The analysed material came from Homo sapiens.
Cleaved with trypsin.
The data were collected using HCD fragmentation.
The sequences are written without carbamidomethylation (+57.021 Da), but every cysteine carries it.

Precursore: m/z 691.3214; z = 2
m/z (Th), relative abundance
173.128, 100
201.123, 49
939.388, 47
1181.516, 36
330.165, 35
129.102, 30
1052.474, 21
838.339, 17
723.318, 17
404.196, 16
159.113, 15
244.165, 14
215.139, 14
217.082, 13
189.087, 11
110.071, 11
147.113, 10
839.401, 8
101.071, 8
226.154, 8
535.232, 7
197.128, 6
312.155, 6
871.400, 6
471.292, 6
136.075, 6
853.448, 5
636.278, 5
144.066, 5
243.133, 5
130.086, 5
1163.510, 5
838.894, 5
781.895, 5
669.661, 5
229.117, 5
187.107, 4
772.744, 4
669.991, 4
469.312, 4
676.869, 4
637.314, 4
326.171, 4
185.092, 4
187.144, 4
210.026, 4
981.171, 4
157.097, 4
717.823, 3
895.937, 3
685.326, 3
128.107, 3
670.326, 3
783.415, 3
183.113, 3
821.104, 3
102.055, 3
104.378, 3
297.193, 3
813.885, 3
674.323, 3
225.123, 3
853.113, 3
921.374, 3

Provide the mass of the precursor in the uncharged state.
1380.628 Da, from (m/z − 1.00728) × 2.

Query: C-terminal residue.
Lysine, i.e. K.

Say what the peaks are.
147.113 = y1, 244.165 = y2, 404.196 = y3, 535.232 = y4, 636.278 = y5, 723.318 = y6, 838.339 = y7, 939.388 = y8, 1052.474 = y9, 1181.516 = y10, 201.123 = b2, 330.165 = b3, 129.102 = y1-H2O, 130.086 = y1-NH3, 226.154 = y2-H2O, 921.374 = y8-H2O, 1163.510 = y10-H2O, 183.113 = b2-H2O, 312.155 = b3-H2O, 173.128 = a2, 187.144 = IT-CO internal, 189.087 = ST internal, 197.128 = IT-H2O internal, 215.139 = IT internal, 217.082 = TD internal, 225.123 = EI-H2O internal, 229.117 = VE internal, 243.133 = EI internal, 102.055 = imm E

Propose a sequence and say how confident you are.
TVEITDSTMCPK (99%)

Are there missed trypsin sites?
No, none.

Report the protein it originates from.
FERM and PDZ domain-containing protein 4 (FRMPD4, Q14CM0), residues 579 to 590.